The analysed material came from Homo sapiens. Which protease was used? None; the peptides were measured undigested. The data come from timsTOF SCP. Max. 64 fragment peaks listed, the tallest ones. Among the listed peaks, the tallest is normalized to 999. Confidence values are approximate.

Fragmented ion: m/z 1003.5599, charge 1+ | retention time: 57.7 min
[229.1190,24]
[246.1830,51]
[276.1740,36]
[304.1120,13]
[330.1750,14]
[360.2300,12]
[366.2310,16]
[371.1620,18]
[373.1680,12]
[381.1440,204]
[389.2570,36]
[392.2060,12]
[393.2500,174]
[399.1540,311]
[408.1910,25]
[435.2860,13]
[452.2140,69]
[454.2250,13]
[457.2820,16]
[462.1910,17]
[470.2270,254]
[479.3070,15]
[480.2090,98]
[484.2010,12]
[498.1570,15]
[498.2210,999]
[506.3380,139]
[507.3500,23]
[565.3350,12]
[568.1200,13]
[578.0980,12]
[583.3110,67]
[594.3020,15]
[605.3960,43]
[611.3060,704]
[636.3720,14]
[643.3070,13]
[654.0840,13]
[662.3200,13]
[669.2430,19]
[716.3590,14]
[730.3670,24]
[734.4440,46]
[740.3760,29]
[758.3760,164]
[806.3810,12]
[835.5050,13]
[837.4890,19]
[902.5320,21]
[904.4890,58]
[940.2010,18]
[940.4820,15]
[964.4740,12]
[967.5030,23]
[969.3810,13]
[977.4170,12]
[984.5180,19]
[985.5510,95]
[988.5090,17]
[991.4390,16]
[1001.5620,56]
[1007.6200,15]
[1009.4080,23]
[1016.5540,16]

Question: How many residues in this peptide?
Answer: The peptide has 9 residues.

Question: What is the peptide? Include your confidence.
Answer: (pyro)-QGTEVIFKV
Assignment confidence: high

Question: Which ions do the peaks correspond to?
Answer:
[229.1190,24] internal-EV
[246.1830,51] y2
[276.1740,36] internal-FK
[304.1120,13] n/a
[330.1750,14] n/a
[360.2300,12] internal-VIF
[366.2310,16] n/a
[371.1620,18] a4
[373.1680,12] n/a
[381.1440,204] b4-H2O
[389.2570,36] internal-IFK
[392.2060,12] n/a
[393.2500,174] y3
[399.1540,311] b4
[408.1910,25] n/a
[435.2860,13] n/a
[452.2140,69] n/a
[454.2250,13] n/a
[457.2820,16] n/a
[462.1910,17] n/a
[470.2270,254] a5
[479.3070,15] n/a
[480.2090,98] b5-H2O
[484.2010,12] n/a
[498.1570,15] n/a
[498.2210,999] b5
[506.3380,139] y4
[507.3500,23] y4 isotope
[565.3350,12] n/a
[568.1200,13] n/a
[578.0980,12] n/a
[583.3110,67] a6
[594.3020,15] n/a
[605.3960,43] y5
[611.3060,704] b6
[636.3720,14] n/a
[643.3070,13] n/a
[654.0840,13] n/a
[662.3200,13] n/a
[669.2430,19] n/a
[716.3590,14] n/a
[730.3670,24] n/a
[734.4440,46] y6
[740.3760,29] b7-H2O
[758.3760,164] b7
[806.3810,12] n/a
[835.5050,13] y7
[837.4890,19] n/a
[902.5320,21] n/a
[904.4890,58] n/a
[940.2010,18] n/a
[940.4820,15] n/a
[964.4740,12] n/a
[967.5030,23] n/a
[969.3810,13] n/a
[977.4170,12] n/a
[984.5180,19] n/a
[985.5510,95] precursor-H2O
[988.5090,17] n/a
[991.4390,16] n/a
[1001.5620,56] n/a
[1007.6200,15] n/a
[1009.4080,23] n/a
[1016.5540,16] n/a

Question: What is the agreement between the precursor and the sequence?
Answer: The error is +14.0 ppm relative to the theoretical m/z of 1003.5459.